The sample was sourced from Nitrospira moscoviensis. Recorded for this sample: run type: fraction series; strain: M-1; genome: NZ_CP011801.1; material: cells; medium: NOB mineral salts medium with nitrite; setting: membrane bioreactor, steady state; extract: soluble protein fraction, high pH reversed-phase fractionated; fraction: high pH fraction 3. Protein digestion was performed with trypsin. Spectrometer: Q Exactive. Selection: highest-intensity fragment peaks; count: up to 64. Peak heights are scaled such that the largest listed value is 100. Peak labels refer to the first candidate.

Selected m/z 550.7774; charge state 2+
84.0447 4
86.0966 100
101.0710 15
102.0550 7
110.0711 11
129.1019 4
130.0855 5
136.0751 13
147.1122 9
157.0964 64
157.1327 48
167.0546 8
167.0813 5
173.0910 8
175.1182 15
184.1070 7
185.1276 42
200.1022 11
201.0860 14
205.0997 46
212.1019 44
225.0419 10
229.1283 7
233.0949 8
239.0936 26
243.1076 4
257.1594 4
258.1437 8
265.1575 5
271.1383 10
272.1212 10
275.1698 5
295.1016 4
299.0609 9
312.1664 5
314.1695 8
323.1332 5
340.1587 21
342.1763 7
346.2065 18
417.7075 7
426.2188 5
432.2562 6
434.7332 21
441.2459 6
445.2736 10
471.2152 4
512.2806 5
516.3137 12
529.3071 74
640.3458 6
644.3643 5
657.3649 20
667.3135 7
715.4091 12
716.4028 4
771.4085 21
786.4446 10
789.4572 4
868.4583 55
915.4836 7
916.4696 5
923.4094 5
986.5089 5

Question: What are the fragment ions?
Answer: immonium Q-NH3 (84.0447); immonium Q (101.0710); y1 (175.1182); a2 (205.0997); b2 (233.0949); y2-NH3 (257.1594); SAV internal (258.1437); y5²⁺ (265.1575); PNQ internal (340.1587); y8-NH3²⁺ (426.2188); y4 (432.2562); y8²⁺ (434.7332); y5-NH3 (512.2806); y5 (529.3071); y6 (657.3649); y7 (771.4085); y8 (868.4583)

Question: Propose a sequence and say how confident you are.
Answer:
1. TMPNQPSAVR (0.99)

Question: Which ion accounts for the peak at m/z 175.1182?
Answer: The identity of the m/z 175.1182 peak is y1: the last residue (R), charge 1+.

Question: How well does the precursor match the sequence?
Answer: Using the theoretical m/z of 550.7795, one obtains an error of -3.8 ppm.